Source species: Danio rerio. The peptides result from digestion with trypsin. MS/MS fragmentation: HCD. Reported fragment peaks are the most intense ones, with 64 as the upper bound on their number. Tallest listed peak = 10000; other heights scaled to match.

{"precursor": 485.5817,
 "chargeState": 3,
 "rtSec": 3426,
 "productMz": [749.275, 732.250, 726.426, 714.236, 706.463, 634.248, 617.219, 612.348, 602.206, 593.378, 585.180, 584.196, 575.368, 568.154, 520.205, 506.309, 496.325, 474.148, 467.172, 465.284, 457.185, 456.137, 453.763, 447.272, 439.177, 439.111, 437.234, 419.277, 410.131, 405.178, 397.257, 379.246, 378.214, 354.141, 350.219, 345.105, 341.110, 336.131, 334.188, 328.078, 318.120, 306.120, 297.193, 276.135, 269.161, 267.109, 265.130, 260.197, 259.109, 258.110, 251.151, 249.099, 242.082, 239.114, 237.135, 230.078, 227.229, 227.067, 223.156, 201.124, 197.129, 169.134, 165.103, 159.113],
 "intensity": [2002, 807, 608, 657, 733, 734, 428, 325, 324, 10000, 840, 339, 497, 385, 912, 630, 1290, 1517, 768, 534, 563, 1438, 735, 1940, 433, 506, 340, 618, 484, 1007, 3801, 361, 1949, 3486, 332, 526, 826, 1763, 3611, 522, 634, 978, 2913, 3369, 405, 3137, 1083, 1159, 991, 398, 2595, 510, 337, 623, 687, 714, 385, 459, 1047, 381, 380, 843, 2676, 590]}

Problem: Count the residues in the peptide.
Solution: It contains 12 residues.

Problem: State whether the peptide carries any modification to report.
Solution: No, there is none to report.

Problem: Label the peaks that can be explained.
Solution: y5 at 593.378; y3 at 397.257; int PVH at 334.188; b2 at 276.135; y5²⁺ at 297.193; b6 at 749.275; int LPVH at 447.272; int EDND at 474.148; y4 at 496.325; y2 at 260.197; b3 at 405.178; b2-NH3 at 259.109; b4 at 520.205; b6-NH3 at 732.250; b5 at 634.248; y6 at 706.463; int DND at 345.105; b5-NH3 at 617.219; y3-H2O at 379.246; int VHL at 350.219

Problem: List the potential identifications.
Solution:
1) FQEDNDLPVHLK, probability 0.99

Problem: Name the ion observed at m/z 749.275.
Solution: The peak at m/z 749.275 belongs to b6, i.e. the first 6 residues (FQEDND), charge 1+.

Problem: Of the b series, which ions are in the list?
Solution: b2, b3, b4, b5 and b6.

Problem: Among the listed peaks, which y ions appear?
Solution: y2, y3, y4, y5 and y6.